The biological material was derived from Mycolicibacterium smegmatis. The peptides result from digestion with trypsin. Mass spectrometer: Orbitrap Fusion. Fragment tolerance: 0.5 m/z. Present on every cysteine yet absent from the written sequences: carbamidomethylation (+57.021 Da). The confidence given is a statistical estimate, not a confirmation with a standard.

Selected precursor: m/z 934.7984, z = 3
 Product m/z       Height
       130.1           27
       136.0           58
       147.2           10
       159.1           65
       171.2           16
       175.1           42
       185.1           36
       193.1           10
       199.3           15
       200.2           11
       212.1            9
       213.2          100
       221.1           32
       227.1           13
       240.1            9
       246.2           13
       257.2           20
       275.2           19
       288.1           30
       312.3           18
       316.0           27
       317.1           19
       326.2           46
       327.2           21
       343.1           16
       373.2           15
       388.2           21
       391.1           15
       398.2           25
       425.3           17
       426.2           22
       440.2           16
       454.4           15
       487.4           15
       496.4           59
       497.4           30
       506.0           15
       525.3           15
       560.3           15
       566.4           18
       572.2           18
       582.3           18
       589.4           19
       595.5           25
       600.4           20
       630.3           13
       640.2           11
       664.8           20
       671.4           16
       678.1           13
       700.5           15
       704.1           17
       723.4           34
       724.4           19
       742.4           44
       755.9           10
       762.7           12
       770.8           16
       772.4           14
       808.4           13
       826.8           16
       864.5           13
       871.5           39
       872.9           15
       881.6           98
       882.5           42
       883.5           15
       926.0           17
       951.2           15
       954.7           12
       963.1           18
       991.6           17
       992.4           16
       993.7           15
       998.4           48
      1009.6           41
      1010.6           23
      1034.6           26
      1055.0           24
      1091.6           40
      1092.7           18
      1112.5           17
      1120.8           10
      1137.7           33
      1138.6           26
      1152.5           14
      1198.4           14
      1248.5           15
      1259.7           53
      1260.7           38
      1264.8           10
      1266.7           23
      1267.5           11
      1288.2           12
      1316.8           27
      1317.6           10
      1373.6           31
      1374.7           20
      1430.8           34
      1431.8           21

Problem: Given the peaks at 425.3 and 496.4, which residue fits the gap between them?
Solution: The step is 71.1; alanine (A) has residue mass 71.0 and matches it.

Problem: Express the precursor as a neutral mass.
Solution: M = (m/z − 1.00728) × 3 = 2801.373 Da.

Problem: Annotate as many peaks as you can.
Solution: 136.0 imm. Y, 159.1 imm. W, 175.1 y1, 193.1 a2, 213.2 y3++, 221.1 b2, 288.1 y2, 425.3 y3, 496.4 y4, 595.5 y5, 723.4 y7, 724.4 y7 13C, 808.4 b8, 864.5 y9-NH3, 881.6 y9, 882.5 y9 13C, 991.6 y10-H2O, 998.4 y19++, 1009.6 y10, 1010.6 y10 13C, 1137.7 y11, 1138.6 y11 13C, 1266.7 y12

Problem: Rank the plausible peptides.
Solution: {"YGSTGDNLAGTLLSWEQQGTGAVAHIR": 0.99}